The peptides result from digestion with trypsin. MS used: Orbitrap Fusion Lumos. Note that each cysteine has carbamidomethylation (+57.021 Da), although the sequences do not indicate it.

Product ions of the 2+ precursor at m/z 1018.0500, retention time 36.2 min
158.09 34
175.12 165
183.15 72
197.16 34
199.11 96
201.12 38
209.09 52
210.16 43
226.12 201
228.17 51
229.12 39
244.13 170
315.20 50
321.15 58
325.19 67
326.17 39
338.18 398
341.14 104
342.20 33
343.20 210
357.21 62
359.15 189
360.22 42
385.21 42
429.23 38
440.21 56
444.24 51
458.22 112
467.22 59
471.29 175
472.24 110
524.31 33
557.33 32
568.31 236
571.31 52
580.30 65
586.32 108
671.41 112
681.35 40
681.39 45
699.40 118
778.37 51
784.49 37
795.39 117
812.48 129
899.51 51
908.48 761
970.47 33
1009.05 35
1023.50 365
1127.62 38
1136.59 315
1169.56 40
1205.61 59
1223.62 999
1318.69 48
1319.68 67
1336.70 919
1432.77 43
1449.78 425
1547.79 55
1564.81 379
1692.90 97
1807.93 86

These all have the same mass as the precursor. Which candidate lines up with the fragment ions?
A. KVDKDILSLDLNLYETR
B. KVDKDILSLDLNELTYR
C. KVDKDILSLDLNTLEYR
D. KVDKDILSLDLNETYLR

Option C. Matched b and y ions by option: 20 for A, 21 for B, 23 for C and 20 for D.

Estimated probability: 0.99
Assignments:
mz,ion
158.09,y1-17
175.12,y1
201.12,int LS
210.16,b2-18
228.17,b2
229.12,int DI
244.13,int DK
315.20,a3
321.15,y2-17
325.19,b3-18
326.17,b3-17
338.18,y2
342.20,int DIL
343.20,b3
357.21,int KDI
359.15,int DKD
429.23,int DILS
458.22,int VDKD
467.22,y3
471.29,b4
472.24,int DKDI
568.31,b5-18
580.30,y4
586.32,b5
671.41,a6
681.35,y5
681.39,b6-18
699.40,b6
778.37,y6-17
784.49,a7
795.39,y6
812.48,b7
899.51,b8
908.48,y7
1009.05,precursor-18^2
1023.50,y8
1127.62,b10
1136.59,y9
1205.61,y10-18
1223.62,y10
1318.69,y11-18
1319.68,y11-17
1336.70,y11
1432.77,y12-17
1449.78,y12
1547.79,y13-17
1564.81,y13
1692.90,y14
1807.93,y15